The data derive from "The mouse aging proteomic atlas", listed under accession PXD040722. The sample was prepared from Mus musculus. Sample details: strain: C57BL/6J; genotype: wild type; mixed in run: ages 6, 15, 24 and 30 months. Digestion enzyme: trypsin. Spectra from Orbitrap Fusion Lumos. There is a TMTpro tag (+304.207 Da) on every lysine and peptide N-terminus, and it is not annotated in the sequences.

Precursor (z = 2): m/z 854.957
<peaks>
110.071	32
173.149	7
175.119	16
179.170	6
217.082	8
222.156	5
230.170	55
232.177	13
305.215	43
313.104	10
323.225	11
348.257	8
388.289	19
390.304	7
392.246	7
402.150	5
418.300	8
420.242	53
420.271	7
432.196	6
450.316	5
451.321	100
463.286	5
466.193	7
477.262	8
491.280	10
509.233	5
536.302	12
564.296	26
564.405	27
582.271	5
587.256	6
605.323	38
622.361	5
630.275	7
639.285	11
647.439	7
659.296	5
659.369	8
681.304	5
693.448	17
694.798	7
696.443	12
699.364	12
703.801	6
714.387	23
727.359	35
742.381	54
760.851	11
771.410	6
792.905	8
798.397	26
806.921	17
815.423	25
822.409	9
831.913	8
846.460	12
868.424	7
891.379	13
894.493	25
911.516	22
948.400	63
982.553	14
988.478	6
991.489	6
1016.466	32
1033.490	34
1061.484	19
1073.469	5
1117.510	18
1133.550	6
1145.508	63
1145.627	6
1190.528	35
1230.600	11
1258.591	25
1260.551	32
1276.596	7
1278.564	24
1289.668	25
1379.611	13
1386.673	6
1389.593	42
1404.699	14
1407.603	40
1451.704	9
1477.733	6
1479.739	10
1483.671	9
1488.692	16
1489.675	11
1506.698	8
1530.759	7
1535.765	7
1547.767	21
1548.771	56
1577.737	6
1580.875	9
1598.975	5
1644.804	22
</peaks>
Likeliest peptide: DGSYAW(+31.99)EIK
Conf.: 90%
Close rivals: n/a
Modifications: dioxidation on W6; Molecular formula: C65[13C]14H119N13[15N]4O24; Matched intensity: 35%; Bonds covered: 8 of 8; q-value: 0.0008; Protein match: LRP chaperone MESD (Mesd, Q9ERE7); Residues: 154-162; Species: Mus musculus; Observed mass: 1707.899 Da; Order not fixed by the main ion series: none
Assigned peaks:
305.215,cleaved tag
392.246,a1
420.242,b1
451.321,y1
477.262,b2
536.302,a3
564.296,b3
564.405,y2
693.448,y3
699.364,a4
727.359,b4
798.397,b5
894.493,y4-NH3
911.516,y4
982.553,y5
1016.466,b6
1117.510,a7
1145.508,b7
1145.627,y6
1230.600,a8
1258.591,b8
1289.668,y8